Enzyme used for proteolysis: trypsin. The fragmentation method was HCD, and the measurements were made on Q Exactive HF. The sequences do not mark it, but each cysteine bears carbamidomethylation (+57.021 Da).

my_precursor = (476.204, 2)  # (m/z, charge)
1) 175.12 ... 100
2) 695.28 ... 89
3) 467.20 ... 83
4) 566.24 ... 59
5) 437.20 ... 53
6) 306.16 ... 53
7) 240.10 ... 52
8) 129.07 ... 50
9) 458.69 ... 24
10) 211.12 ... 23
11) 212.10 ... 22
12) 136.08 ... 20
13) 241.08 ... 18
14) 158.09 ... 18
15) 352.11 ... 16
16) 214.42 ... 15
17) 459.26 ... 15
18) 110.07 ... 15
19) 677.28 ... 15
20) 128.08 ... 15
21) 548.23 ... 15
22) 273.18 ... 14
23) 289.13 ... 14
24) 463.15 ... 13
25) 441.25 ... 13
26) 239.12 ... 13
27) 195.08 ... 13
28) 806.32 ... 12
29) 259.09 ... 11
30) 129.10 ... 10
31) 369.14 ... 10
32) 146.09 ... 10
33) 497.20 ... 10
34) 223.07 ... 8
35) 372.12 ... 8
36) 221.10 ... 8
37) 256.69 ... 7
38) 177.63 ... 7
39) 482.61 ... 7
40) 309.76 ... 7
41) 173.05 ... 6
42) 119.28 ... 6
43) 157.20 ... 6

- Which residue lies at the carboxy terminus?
  R (arginine).

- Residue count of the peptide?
  Residue count: 7.

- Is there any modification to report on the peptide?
  No modifications to list.

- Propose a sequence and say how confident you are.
  1. QQEEMMR, probability 99%

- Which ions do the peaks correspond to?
  y_1-NH3 at 158.09, y_1 at 175.12, b_2-H2O at 239.12, b_2-NH3 at 240.10, internal-EE-H2O at 241.08, internal-EE at 259.09, y_2-NH3 at 289.13, y_2 at 306.16, b_3-NH3 at 369.14, y_3 at 437.20, precursor-H2O++ at 467.20, b_4-H2O at 497.20, y_4-H2O at 548.23, y_4 at 566.24, y_5-H2O at 677.28, y_5 at 695.28, y_6-NH3 at 806.32

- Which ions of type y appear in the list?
  y1, y2, y3, y4 and y5.

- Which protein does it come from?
  Non-POU domain-containing octamer-binding protein (NONO, Q15233), residues 358 to 364.

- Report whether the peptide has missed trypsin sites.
  Missed sites: 0.

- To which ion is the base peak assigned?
  The identity of the m/z 175.12 peak is y_1: the last residue (R), charge 1+.